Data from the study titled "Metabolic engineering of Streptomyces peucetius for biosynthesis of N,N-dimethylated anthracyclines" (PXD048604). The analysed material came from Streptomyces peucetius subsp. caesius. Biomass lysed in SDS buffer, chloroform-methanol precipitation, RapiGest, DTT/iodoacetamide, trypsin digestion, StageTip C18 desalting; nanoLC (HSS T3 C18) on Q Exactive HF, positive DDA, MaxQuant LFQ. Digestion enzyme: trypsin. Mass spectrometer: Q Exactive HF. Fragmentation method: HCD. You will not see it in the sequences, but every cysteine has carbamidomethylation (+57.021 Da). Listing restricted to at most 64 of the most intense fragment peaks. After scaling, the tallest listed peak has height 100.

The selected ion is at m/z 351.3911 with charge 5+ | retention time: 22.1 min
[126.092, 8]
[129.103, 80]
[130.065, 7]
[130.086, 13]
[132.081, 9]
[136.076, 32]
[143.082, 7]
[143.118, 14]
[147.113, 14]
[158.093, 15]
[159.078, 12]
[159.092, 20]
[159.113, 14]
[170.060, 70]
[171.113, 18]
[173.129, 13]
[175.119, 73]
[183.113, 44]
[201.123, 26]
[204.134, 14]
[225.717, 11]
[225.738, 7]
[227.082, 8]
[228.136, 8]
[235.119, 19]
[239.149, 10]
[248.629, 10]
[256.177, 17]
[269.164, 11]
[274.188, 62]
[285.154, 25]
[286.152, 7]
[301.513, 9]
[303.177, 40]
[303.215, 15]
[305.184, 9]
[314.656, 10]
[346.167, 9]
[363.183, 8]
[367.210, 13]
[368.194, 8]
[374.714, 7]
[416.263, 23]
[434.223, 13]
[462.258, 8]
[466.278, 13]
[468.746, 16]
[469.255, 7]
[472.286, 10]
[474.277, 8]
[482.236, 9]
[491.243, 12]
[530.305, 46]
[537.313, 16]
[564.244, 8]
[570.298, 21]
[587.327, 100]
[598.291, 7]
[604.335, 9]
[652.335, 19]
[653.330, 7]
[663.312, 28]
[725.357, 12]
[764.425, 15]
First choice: EVRDTSLKVPHGETGK (90%)
Modifications: none
Theoretical neutral mass: 1751.9166 Da
Error: +1.4 ppm
Share of listed intensity explained: 19%
Bond coverage: 7 of 15
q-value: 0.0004
Protein match: DNA-directed RNA polymerase subunit beta (rpoB, A0ABY6IC83)
Taxon: Streptomyces peucetius
Measured neutral mass: 1751.919 Da
Peak assignments:
129.103 → y1-H2O
130.086 → y1-NH3
147.113 → y1
201.123 → a2
204.134 → y2
305.184 → y3
314.656 → y6^2
363.183 → y7^2
367.210 → b3-H2O
368.194 → b3-NH3
434.223 → y4
482.236 → b4-H2O
491.243 → y5
725.357 → y7